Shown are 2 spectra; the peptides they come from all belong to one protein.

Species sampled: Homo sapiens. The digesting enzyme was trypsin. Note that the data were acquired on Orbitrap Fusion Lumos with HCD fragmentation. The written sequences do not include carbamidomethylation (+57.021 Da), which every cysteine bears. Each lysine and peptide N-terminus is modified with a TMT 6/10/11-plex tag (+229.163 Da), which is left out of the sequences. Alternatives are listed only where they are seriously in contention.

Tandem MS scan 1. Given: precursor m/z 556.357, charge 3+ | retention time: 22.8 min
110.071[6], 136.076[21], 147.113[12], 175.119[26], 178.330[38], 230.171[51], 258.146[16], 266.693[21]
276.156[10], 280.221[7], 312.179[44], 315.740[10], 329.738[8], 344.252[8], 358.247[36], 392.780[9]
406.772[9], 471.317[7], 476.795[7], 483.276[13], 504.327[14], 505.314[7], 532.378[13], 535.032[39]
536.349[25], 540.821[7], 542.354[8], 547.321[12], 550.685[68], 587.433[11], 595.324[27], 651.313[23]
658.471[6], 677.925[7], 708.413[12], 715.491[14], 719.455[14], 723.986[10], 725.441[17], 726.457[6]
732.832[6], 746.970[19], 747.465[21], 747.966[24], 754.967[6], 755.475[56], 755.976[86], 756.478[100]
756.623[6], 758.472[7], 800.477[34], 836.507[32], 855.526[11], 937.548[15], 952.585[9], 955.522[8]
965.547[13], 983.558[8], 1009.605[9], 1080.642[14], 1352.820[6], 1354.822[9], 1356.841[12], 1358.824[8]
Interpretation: KAGPPPEKR
Match probability: 0.99
Close rivals: none close
Peak identities: y1 175.119; cleaved tag 230.171; y2(2+) 266.693; b2(2+) 329.738; b3(2+) 358.247; b4(2+) 406.772; y6(2+) 476.795; y2 532.378; y8(2+) 540.821; precursor-NH3(3+) 550.685; b1 587.433; b2 658.471; b3 715.491; b8(2+) 746.970; b8(2+) 13C 747.465; b8(2+) 13C2 747.966; y4 758.472; y5 855.526; y6 952.585; y7 1009.605; y8 1080.642

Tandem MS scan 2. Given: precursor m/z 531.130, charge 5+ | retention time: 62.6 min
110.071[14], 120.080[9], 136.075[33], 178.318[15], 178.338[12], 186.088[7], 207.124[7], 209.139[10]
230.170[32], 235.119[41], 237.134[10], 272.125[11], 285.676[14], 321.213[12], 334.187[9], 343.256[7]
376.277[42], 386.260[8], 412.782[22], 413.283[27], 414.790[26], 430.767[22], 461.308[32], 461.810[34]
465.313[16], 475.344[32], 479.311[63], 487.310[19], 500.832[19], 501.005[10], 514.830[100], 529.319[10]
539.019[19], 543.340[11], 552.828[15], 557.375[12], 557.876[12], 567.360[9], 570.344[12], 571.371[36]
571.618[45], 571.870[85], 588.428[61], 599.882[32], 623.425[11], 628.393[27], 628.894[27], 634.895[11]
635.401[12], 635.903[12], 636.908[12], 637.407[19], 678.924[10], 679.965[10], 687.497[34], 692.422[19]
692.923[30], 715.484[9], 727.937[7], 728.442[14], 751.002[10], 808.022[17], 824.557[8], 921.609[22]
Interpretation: IQKEALGGQALYPHVLVK
Match probability: 0.99
Close rivals: none close
Peak identities: imm(H) 110.071; imm(Y) 136.075; int GQ 186.088; int PH-CO 207.124; int HV-CO 209.139; cleaved tag 230.170; int PH 235.119; int HV 237.134; int PHV 334.187; b1 343.256; y1 376.277; y5(2+) 412.782; b3(2+) 414.790; y6(2+) 461.308; y6(2+) 13C 461.810; y2 475.344; b4(2+) 479.311; int KE 487.310; b5(2+) 514.830; b6(2+) 571.371; y3 588.428; b7(2+) 599.882; b8(2+) 628.393; b8(2+) 13C 628.894; y9(2+) 634.895; y9(2+) 13C 635.401; y9(2+) 13C2 635.903; y4 687.497; b9(2+) 692.422; b9(2+) 13C 692.923; b10(2+) 727.937; y5 824.557; y6 921.609

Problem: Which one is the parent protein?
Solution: Heterogeneous nuclear ribonucleoprotein U-like protein 1 (HNRNPUL1, Q9BUJ2).

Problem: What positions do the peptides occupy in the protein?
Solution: IQKEALGGQALYPHVLVK (358-375), KAGPPPEKR (600-608).

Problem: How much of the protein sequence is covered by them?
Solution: 3% (27 of 856 residues).